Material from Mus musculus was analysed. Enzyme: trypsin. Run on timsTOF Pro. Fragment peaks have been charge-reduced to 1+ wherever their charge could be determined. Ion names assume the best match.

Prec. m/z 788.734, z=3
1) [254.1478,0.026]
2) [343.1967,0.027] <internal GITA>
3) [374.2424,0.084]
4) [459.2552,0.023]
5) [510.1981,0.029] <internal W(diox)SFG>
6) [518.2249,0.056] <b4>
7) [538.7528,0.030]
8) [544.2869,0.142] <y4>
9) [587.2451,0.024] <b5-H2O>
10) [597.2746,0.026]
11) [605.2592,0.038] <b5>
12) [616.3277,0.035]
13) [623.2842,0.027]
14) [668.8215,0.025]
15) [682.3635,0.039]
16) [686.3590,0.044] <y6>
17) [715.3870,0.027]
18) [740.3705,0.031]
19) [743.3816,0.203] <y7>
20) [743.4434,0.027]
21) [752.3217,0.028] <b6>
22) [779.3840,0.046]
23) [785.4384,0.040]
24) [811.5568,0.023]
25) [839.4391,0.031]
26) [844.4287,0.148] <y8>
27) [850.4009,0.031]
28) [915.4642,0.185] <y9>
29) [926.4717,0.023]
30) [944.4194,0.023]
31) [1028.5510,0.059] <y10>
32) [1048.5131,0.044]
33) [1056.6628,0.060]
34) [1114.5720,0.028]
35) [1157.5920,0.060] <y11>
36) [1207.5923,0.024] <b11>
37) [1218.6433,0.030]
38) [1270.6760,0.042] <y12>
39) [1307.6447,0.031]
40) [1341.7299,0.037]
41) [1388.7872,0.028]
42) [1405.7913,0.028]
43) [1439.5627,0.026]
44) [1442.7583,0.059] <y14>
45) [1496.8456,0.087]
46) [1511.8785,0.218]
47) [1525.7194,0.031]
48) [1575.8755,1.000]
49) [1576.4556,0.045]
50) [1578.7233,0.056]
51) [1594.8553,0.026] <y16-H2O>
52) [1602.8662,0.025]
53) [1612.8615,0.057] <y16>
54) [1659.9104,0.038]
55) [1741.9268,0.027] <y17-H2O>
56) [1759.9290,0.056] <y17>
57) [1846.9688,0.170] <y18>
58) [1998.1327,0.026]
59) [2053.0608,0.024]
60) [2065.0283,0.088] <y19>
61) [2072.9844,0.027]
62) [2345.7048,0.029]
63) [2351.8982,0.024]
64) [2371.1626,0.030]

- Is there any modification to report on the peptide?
  Yes, namely dioxidation on W4.

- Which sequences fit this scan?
  ADIW(diox)SFGITAIELATGAAPYHK
Conf.: strong, 90%

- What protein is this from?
  Serine/threonine-protein kinase OSR1 (Oxsr1, Q6P9R2), residues 208 to 229; the same sequence is also encoded elsewhere (other genes: 1).

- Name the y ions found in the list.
  y4, y6, y7, y8, y9, y10, y11, y12, y14, y16, y17, y18 and y19.